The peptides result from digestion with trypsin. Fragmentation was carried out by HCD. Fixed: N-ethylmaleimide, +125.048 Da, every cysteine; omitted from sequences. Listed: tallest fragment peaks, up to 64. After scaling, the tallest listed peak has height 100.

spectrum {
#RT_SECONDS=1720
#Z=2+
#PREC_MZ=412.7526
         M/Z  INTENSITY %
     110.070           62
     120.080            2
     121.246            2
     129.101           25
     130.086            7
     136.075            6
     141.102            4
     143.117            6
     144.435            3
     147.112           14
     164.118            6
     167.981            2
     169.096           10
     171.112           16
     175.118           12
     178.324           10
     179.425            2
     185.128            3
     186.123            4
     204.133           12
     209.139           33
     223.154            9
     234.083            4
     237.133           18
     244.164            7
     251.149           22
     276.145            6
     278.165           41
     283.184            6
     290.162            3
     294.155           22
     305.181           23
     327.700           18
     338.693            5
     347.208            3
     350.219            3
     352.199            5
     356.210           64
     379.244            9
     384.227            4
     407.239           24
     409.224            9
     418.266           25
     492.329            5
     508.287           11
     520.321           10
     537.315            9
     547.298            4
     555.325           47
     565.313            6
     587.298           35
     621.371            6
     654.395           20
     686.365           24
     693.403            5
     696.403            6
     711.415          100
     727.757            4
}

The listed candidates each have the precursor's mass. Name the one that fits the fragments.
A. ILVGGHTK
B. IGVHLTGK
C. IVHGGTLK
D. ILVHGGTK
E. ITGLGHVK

Answer: B
Matched b and y ions: 3 for A, 14 for B, 7 for C, 5 for D and 4 for E.

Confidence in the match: 99%
Explained peaks:
110.070 imm H
129.101 y(1)-H2O
130.086 y(1)-NH3
143.117 a(2)
147.112 y(1)
171.112 b(2)
186.123 y(2)-H2O
204.133 y(2)
209.139 internal VH-CO
223.154 internal HL-CO
237.133 internal VH
251.149 internal HL
278.165 y(5) 2+
294.155 internal GVH
305.181 y(3)
327.700 y(6) 2+
347.208 y(7)-H2O 2+
350.219 internal VHL
352.199 internal HLT
356.210 y(7) 2+
379.244 a(4)
407.239 b(4)
418.266 y(4)
492.329 a(5)
520.321 b(5)
537.315 y(5)-H2O
555.325 y(5)
621.371 b(6)
654.395 y(6)
693.403 y(7)-H2O
711.415 y(7)